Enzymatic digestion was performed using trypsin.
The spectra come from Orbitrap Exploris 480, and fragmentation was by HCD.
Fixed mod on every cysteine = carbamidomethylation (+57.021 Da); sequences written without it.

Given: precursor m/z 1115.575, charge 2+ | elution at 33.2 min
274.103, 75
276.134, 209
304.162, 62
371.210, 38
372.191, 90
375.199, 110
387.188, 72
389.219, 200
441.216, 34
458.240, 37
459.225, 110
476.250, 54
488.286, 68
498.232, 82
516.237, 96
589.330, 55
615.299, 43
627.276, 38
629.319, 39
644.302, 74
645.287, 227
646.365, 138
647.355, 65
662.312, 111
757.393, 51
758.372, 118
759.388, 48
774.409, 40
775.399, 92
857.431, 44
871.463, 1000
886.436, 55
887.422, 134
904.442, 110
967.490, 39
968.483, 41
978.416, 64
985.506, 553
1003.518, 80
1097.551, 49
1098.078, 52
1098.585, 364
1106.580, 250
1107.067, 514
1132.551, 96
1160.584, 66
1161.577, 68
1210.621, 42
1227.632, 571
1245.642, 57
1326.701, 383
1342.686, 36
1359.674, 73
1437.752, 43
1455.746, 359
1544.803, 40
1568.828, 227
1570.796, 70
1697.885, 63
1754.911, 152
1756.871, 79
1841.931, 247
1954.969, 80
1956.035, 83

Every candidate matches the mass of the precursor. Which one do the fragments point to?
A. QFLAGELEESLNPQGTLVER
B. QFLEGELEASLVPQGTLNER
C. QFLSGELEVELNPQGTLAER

Chosen: C (QFLSGELEVELNPQGTLAER).

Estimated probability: 99%
Peaks accounted for:
274.103: internal SGE
276.134: b2
304.162: y2
371.210: b3-H2O
372.191: b3-NH3
375.199: y3
387.188: internal LSGE
389.219: b3
458.240: b4-H2O
459.225: b4-NH3
476.250: b4
488.286: y4
589.330: y5
629.319: y6-NH3
644.302: b6-H2O
645.287: b6-NH3
662.312: b6
757.393: b7-H2O
758.372: b7-NH3
774.409: y7
775.399: b7
871.463: y8
886.436: b8-H2O
887.422: b8-NH3
904.442: b8
967.490: y9-H2O
968.483: y9-NH3
985.506: y9
1003.518: b9
1098.585: y10
1107.067: parent-NH3++
1132.551: b10
1227.632: y11
1245.642: b11
1326.701: y12
1359.674: b12
1455.746: y13
1568.828: y14
1697.885: y15
1841.931: y17